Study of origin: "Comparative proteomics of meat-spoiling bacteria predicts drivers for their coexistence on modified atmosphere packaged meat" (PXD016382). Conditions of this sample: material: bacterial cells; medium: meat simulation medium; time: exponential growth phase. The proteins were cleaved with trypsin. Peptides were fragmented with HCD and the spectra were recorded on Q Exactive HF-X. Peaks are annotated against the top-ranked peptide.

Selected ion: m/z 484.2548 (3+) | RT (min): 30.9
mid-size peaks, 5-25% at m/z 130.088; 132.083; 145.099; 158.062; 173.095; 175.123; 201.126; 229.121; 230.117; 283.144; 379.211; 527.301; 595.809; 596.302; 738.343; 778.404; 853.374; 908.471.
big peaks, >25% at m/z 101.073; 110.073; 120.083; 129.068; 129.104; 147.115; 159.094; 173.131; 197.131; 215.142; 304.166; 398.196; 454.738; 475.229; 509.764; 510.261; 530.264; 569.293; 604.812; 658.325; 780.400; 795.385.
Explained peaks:
101.073  Imm-Q
110.073  Imm-H
145.099  internal AT-CO
173.095  internal AT
175.123  y1+
215.142  a2+
230.117  internal TQ
304.166  y2+
379.211  internal QIH
398.196  y6++
454.738  y7++
509.764  y8-H2O++
510.261  y8-NH3++
530.264  y4+
569.293  y9++
595.809  y10-H2O++
596.302  y10-NH3++
604.812  y10++
658.325  y5+
795.385  y6+
908.471  y7+
Peptide: EIATQIHQPEER, near certain
Chemical formula: C61H99N19O22; Precursor mass error: +14.7 ppm; Share of listed intensity explained: 55%; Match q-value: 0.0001; Protein match: Mannosylglycerate hydrolase (mngB, A0AAW9K795); Organism: Carnobacterium maltaromaticum; Observed mass: 1449.743 Da